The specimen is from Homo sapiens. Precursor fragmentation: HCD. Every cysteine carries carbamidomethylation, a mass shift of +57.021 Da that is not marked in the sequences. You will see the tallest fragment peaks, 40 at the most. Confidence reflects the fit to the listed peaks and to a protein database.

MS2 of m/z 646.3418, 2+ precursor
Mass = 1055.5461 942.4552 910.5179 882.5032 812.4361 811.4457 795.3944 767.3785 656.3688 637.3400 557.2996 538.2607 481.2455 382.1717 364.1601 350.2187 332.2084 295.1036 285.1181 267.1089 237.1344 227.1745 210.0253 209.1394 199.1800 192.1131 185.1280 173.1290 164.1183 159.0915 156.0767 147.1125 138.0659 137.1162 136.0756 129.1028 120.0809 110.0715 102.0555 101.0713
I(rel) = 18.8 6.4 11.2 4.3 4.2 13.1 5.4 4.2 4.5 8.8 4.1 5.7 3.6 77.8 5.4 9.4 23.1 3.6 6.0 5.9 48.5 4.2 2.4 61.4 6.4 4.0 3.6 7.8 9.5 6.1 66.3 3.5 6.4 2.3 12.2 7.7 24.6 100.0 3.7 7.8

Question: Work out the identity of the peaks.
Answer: immonium E at 102.0555; immonium H at 110.0715; immonium F at 120.0809; y1-H2O at 138.0659; y1 at 156.0767; a2 at 209.1394; b2 at 237.1344; y2-H2O at 267.1089; y2 at 285.1181; b3-H2O at 332.2084; b3 at 350.2187; y3-H2O at 364.1601; y3 at 382.1717; y4 at 481.2455; y5 at 538.2607; y6 at 637.3400; y8 at 795.3944; b8 at 811.4457; b9 at 910.5179; y9 at 942.4552; y10 at 1055.5461

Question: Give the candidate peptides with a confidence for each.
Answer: HVLFGTVGVPEH (confident)

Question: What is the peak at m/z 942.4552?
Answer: The identity of the m/z 942.4552 peak is y9: the last 9 residues (FGTVGVPEH), charge 1+.